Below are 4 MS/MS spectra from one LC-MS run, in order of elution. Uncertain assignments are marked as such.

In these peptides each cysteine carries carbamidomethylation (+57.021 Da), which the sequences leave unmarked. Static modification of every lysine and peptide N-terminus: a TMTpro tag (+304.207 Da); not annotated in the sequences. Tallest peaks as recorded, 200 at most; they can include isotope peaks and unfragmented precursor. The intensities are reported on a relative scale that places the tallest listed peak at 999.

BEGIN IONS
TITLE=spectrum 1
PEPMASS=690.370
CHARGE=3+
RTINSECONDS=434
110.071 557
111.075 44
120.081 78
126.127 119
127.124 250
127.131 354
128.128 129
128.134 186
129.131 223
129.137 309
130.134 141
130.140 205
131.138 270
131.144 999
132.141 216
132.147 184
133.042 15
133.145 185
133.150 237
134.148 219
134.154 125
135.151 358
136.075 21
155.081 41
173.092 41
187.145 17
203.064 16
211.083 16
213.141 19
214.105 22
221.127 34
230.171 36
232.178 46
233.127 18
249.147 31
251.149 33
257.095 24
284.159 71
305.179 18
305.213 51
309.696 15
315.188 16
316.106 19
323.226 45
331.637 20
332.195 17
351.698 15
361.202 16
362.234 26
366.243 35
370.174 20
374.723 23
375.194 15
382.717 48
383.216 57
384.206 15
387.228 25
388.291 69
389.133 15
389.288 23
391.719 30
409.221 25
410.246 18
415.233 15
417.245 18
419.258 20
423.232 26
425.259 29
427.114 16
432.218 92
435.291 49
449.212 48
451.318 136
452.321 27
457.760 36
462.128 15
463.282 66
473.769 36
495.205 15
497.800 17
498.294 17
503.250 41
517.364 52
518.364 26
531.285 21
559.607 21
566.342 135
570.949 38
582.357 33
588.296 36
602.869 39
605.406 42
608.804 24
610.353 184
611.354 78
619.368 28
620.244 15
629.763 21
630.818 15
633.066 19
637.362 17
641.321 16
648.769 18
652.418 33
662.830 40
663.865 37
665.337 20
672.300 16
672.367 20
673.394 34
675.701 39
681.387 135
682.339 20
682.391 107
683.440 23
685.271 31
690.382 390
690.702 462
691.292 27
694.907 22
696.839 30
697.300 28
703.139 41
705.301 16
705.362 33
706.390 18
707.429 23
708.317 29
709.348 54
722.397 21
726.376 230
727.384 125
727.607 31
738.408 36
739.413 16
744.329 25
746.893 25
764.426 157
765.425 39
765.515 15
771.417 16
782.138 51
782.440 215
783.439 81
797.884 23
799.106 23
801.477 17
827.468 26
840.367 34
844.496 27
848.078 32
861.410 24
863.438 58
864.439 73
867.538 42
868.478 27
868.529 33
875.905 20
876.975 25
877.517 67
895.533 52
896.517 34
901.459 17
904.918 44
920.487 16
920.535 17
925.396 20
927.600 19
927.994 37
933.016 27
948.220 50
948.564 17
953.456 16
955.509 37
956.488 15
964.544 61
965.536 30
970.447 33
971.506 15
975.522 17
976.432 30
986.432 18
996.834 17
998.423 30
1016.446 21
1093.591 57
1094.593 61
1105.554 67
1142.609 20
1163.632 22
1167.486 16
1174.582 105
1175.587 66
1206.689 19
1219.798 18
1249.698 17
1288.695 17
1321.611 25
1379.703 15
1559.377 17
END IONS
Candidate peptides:
* GTFATLS(-18.01)ELHCDK [80%]
* GTFATLSE(-18.01)LHCDK [10%]
Localization is not certain.
Explained peaks, assuming the first:
m/z 110.071: imm. H
m/z 111.075: imm. H isotope
m/z 120.081: imm. F
m/z 126.127: tag reporter
m/z 127.124: tag reporter
m/z 127.131: tag reporter
m/z 128.128: tag reporter
m/z 128.134: tag reporter
m/z 129.131: tag reporter
m/z 129.137: tag reporter
m/z 130.134: tag reporter
m/z 130.140: tag reporter
m/z 131.138: tag reporter
m/z 131.144: tag reporter
m/z 132.141: tag reporter
m/z 132.147: tag reporter
m/z 133.042: imm. C(cam)
m/z 133.145: tag reporter
m/z 133.150: tag reporter
m/z 134.148: tag reporter
m/z 134.154: tag reporter
m/z 135.151: tag reporter
m/z 155.081: internal-AT-18
m/z 173.092: internal-AT
m/z 251.149: internal-LH
m/z 284.159: internal-TLS(-18.01)
m/z 305.213: intact tag
m/z 362.234: b_1
m/z 432.218: y_4(2+)
m/z 435.291: a_2
m/z 449.212: internal-S(-18.01)ELH
m/z 451.318: y_1
m/z 452.321: y_1 isotope
m/z 463.282: b_2
m/z 566.342: y_2
m/z 582.357: a_3
m/z 610.353: b_3
m/z 611.354: b_3 isotope
m/z 672.367: b_10(2+)
m/z 681.387: b_4
m/z 682.391: b_4 isotope
m/z 709.348: y_3-17
m/z 726.376: y_3
m/z 727.384: y_3 isotope
m/z 764.426: b_5-18
m/z 765.425: b_5-18 isotope
m/z 782.440: b_5
m/z 783.439: b_5 isotope
m/z 863.438: y_4
m/z 877.517: b_6-18
m/z 895.533: b_6
m/z 964.544: b_7
m/z 1093.591: b_8
m/z 1094.593: b_8 isotope
m/z 1105.554: y_6
m/z 1174.582: y_7
m/z 1175.587: y_7 isotope
m/z 1206.689: b_9

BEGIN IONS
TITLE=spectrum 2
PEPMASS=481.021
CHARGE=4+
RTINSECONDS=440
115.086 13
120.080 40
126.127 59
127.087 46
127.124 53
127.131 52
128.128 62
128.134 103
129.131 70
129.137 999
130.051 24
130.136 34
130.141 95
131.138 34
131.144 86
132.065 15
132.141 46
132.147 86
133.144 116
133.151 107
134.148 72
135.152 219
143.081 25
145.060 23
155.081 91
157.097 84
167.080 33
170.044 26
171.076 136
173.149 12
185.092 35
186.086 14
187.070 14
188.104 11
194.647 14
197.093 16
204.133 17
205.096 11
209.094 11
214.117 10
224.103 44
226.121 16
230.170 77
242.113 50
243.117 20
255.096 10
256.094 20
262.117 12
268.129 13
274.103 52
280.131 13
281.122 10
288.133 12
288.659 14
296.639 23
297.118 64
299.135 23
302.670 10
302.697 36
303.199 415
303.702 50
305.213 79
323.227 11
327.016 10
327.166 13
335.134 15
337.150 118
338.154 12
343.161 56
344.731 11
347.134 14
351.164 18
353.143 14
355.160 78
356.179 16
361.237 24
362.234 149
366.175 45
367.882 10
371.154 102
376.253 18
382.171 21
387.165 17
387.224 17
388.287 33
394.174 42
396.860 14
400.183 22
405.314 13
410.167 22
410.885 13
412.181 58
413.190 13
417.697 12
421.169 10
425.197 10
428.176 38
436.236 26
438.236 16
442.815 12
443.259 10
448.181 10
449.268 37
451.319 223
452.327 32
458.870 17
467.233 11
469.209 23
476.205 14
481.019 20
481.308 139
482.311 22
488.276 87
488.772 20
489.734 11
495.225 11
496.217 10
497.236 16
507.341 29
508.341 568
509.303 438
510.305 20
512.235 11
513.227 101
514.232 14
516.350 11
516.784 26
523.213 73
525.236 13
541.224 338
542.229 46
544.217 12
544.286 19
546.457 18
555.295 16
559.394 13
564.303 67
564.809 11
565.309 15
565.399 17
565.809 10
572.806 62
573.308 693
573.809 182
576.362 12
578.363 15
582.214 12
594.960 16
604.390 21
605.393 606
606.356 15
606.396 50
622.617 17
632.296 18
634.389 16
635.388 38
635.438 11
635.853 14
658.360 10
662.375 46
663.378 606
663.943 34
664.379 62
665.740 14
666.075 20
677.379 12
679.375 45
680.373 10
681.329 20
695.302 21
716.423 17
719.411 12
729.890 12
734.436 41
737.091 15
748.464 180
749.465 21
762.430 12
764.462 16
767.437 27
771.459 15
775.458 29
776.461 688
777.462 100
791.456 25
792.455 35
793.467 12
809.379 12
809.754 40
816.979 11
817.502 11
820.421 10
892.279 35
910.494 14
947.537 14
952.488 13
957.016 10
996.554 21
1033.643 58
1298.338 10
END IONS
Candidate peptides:
* GFPGLP(+15.99)GPSGEPGK [90%]
Explained peaks:
m/z 120.080: imm. F
m/z 126.127: tag reporter
m/z 127.087: internal-PG-28
m/z 127.124: tag reporter
m/z 127.131: tag reporter
m/z 128.128: tag reporter
m/z 128.134: tag reporter
m/z 129.131: tag reporter
m/z 129.137: tag reporter
m/z 130.136: tag reporter
m/z 130.141: tag reporter
m/z 131.138: tag reporter
m/z 131.144: tag reporter
m/z 132.141: tag reporter
m/z 132.147: tag reporter
m/z 133.144: tag reporter
m/z 133.151: tag reporter
m/z 134.148: tag reporter
m/z 135.152: tag reporter
m/z 143.081: internal-P(+15.99)G-28
m/z 145.060: internal-SG
m/z 155.081: internal-PG
m/z 157.097: internal-PS-28
m/z 167.080: internal-PS-18
m/z 171.076: internal-P(+15.99)G
m/z 185.092: internal-PS
m/z 187.070: internal-GE
m/z 224.103: internal-GPS-18
m/z 242.113: internal-GPS
m/z 243.117: internal-GPS isotope
m/z 256.094: internal-SGE-18
m/z 268.129: internal-P(+15.99)GP
m/z 274.103: internal-SGE
m/z 299.135: internal-GPSG
m/z 303.199: y_3(2+)
m/z 303.702: y_3(2+) isotope
m/z 305.213: intact tag
m/z 355.160: internal-P(+15.99)GPS
m/z 362.234: b_1
m/z 371.154: internal-PSGE
m/z 387.224: y_5-18(2+)
m/z 412.181: internal-P(+15.99)GPSG
m/z 438.236: internal-PGLP(+15.99)G
m/z 451.319: y_1
m/z 452.327: y_1 isotope
m/z 481.019: parent(4+)
m/z 488.276: y_7(2+)
m/z 508.341: y_2
m/z 509.303: b_2
m/z 510.305: b_2 isotope
m/z 516.784: y_8(2+)
m/z 541.224: internal-P(+15.99)GPSGE
m/z 542.229: internal-P(+15.99)GPSGE isotope
m/z 564.303: y_9-18(2+)
m/z 564.809: y_9-18(2+) isotope
m/z 565.309: y_9-18(2+) 2nd isotope
m/z 565.809: y_9-18(2+) 3rd isotope
m/z 573.308: y_9(2+)
m/z 573.809: y_9(2+) isotope
m/z 578.363: a_3
m/z 605.393: y_3
m/z 606.356: b_3
m/z 606.396: y_3 isotope
m/z 658.360: y_11(2+)
m/z 663.378: b_4
m/z 664.379: b_4 isotope
m/z 716.423: y_4-18
m/z 734.436: y_4
m/z 748.464: a_5
m/z 749.465: a_5 isotope
m/z 776.461: b_5
m/z 777.462: b_5 isotope
m/z 791.456: y_5

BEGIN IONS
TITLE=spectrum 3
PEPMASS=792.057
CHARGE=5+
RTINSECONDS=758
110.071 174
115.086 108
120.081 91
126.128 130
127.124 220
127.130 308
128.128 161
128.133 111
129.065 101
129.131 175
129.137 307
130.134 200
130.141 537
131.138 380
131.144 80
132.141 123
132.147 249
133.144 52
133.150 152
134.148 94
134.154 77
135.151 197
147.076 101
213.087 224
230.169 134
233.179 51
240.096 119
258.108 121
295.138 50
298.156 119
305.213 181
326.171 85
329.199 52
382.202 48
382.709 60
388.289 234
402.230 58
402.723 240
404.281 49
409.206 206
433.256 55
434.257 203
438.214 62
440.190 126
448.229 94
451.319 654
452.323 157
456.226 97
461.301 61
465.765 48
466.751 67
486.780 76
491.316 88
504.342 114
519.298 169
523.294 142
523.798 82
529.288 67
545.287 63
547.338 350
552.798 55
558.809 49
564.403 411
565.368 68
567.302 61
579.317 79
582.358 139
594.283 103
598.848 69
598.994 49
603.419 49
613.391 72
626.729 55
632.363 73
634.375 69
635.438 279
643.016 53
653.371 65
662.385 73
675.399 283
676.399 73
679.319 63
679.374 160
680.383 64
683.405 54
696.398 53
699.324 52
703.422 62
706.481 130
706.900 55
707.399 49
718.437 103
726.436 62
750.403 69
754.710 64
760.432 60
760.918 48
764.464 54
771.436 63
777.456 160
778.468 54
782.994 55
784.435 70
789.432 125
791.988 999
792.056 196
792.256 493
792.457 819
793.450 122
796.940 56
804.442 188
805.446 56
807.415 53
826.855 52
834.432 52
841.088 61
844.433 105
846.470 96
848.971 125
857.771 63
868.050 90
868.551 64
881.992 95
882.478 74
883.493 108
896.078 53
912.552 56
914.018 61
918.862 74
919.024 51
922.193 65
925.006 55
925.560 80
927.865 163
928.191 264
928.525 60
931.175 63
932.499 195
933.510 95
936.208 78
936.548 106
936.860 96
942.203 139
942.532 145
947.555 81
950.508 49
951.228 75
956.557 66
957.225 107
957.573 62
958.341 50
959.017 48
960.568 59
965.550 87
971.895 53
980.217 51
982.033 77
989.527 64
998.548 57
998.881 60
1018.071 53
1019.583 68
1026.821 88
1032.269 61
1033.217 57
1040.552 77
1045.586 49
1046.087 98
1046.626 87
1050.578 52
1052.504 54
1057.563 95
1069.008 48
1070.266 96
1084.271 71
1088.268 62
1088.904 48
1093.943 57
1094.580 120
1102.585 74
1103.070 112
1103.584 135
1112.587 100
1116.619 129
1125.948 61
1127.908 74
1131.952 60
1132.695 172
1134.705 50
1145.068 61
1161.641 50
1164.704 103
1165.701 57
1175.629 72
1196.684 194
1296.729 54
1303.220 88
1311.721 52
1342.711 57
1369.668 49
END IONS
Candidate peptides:
* ELQEQLAR(+0.98)QQVHVELDVAKPDLTAALK [99%]
Explained peaks:
m/z 110.071: imm. H
m/z 126.128: tag reporter
m/z 127.124: tag reporter
m/z 127.130: tag reporter
m/z 128.128: tag reporter
m/z 128.133: tag reporter
m/z 129.131: tag reporter
m/z 129.137: tag reporter
m/z 130.134: tag reporter
m/z 130.141: tag reporter
m/z 131.138: tag reporter
m/z 131.144: tag reporter
m/z 132.141: tag reporter
m/z 132.147: tag reporter
m/z 133.144: tag reporter
m/z 133.150: tag reporter
m/z 134.148: tag reporter
m/z 134.154: tag reporter
m/z 135.151: tag reporter
m/z 305.213: intact tag
m/z 326.171: internal-PDL
m/z 434.257: b_1
m/z 451.319: y_1
m/z 452.323: y_1 isotope
m/z 547.338: b_2
m/z 564.403: y_2
m/z 635.438: y_3
m/z 675.399: b_3
m/z 676.399: b_3 isotope
m/z 706.481: y_4
m/z 718.437: internal-DVAK
m/z 782.994: y_9(2+)
m/z 792.056: parent(5+)
m/z 792.256: parent(5+) isotope
m/z 792.457: parent(5+) 2nd isotope
m/z 804.442: b_4
m/z 805.446: b_4 isotope
m/z 868.050: y_11(2+)
m/z 868.551: y_11(2+) isotope
m/z 925.560: y_12(2+)
m/z 932.499: b_5
m/z 933.510: b_5 isotope
m/z 942.203: b_19(3+)
m/z 942.532: b_19(3+) isotope
m/z 947.555: y_20(3+)
m/z 1045.586: b_6
m/z 1046.626: y_14(2+)
m/z 1050.578: b_22(3+)
m/z 1084.271: b_23(3+)
m/z 1102.585: b_16-18(2+)
m/z 1103.070: b_16-17(2+)
m/z 1116.619: b_7
m/z 1132.695: y_8
m/z 1164.704: y_16(2+)

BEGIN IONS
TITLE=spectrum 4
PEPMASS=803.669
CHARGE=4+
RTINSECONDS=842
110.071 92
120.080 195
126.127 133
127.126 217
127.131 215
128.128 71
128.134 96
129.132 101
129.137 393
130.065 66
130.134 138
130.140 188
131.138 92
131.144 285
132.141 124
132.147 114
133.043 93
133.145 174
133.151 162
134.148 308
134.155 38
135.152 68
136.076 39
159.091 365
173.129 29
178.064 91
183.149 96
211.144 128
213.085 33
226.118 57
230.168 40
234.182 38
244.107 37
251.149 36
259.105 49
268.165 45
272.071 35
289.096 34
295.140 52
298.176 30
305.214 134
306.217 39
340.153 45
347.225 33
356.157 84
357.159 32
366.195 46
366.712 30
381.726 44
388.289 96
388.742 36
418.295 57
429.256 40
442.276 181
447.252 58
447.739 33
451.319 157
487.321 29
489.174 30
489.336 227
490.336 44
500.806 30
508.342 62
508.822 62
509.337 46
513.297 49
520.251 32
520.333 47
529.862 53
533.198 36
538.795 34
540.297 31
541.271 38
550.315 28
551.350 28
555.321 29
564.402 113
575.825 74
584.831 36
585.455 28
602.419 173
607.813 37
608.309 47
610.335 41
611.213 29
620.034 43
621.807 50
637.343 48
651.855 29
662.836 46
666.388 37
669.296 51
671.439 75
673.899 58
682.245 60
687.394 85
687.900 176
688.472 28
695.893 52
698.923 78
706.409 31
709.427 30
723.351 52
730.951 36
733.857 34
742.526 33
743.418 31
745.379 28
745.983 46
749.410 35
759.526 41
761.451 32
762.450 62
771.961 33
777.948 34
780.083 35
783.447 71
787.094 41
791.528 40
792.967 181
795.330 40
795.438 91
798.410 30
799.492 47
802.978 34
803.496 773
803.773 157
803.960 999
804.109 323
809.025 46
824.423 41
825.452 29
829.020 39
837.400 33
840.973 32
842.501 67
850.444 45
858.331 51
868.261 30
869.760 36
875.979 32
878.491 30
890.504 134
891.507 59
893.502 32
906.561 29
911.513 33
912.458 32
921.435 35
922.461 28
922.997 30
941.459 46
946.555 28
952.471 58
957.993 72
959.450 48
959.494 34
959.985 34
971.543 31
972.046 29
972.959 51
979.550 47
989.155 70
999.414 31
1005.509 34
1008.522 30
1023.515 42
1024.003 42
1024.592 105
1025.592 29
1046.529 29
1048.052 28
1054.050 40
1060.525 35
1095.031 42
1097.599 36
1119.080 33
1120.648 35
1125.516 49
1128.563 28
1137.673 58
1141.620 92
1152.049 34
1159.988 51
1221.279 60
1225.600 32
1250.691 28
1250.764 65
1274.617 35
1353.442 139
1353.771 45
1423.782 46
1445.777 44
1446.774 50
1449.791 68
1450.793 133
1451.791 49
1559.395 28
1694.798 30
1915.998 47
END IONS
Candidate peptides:
* LAICQWGFDDEANHLLLQNNLPAVR [90%]
Explained peaks:
m/z 110.071: imm. H
m/z 120.080: imm. F
m/z 126.127: tag reporter
m/z 127.126: tag reporter
m/z 127.131: tag reporter
m/z 128.128: tag reporter
m/z 128.134: tag reporter
m/z 129.132: tag reporter
m/z 129.137: tag reporter
m/z 130.134: tag reporter
m/z 130.140: tag reporter
m/z 131.138: tag reporter
m/z 131.144: tag reporter
m/z 132.141: tag reporter
m/z 132.147: tag reporter
m/z 133.043: imm. C(cam)
m/z 133.145: tag reporter
m/z 133.151: tag reporter
m/z 134.148: tag reporter
m/z 134.155: tag reporter
m/z 135.152: tag reporter
m/z 159.091: imm. W
m/z 268.165: internal-PAV
m/z 305.214: intact tag
m/z 306.217: intact tag isotope
m/z 418.295: b_1
m/z 442.276: y_4
m/z 447.739: y_8-17(2+)
m/z 489.336: b_2
m/z 490.336: b_2 isotope
m/z 602.419: b_3
m/z 762.450: b_4
m/z 783.447: y_7
m/z 890.504: b_5
m/z 891.507: b_5 isotope
m/z 911.513: y_8
m/z 957.993: y_17-17(2+)
m/z 972.959: b_14-17(2+)
m/z 1024.592: y_9
m/z 1025.592: y_9 isotope
m/z 1120.648: y_10-17
m/z 1137.673: y_10
m/z 1225.600: y_21(2+)
m/z 1250.764: y_11

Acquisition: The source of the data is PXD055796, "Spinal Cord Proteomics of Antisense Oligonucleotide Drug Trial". The sample was prepared from Homo sapiens. Sample conditions: run type: fraction series; material: spinal cord tissue; extract: high-pH reversed-phase peptide fraction; fraction: 05. The enzyme used for digestion was trypsin. Tandem mass spectra were obtained on Orbitrap Astral by means of HCD fragmentation.